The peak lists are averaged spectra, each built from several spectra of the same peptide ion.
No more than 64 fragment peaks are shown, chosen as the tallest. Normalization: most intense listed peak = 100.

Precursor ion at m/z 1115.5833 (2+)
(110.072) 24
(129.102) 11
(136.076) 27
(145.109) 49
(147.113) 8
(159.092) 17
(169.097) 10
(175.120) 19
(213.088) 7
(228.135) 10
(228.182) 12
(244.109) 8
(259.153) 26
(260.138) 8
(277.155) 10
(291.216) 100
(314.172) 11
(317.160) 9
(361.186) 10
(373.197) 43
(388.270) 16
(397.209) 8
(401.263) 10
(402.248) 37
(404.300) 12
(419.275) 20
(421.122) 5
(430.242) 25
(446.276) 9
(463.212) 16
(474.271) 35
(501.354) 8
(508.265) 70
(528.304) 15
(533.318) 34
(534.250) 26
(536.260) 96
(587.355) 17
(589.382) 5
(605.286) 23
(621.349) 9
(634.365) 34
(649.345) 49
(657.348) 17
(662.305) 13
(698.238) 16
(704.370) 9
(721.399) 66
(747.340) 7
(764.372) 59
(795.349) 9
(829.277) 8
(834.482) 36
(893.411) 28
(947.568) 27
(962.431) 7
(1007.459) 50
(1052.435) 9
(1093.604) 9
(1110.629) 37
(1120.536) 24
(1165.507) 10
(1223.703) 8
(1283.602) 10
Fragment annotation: y1 +K[iTRAQ4plex] at 291.216 | y2 +Q at 419.275 | y3 +N at 533.318 | y4 +T at 634.365 | y5 +S at 721.399 | y6 +L at 834.482 | y7 +L at 947.568 | y8 +Y at 1110.629 | b1 +[iTRAQ4plex]-N at 259.153 | b2 +N at 373.197 | b3 +Y at 536.260 | b4 +I at 649.345 | b5 +D at 764.372 | b6 +E at 893.411 | b7 +N at 1007.459 | b8 +I at 1120.536 | b9 +Y at 1283.602 | y2-H2O at 401.263 | y2-NH3 at 402.248 | y5-NH3 at 704.370 | y8-NH3 at 1093.604 | b5-NH3 at 747.340 | a3 at 508.265 | a4 at 621.349 | internal NI at 228.135 | internal YI at 277.155 | Imm-Y at 136.076 | whole tag at 145.109
Top candidate: [iTRAQ4plex]-NNYIDENIYLLSTNQK[iTRAQ4plex] (0.99)
PTMs: an iTRAQ 4-plex tag on the N-terminus and an iTRAQ 4-plex tag on K16
Monoisotopic mass: 2229.1521 Da
Stretches of unproven order: none

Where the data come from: This sample is of Plasmodium falciparum origin. For these spectra the fragmentation method was HCD.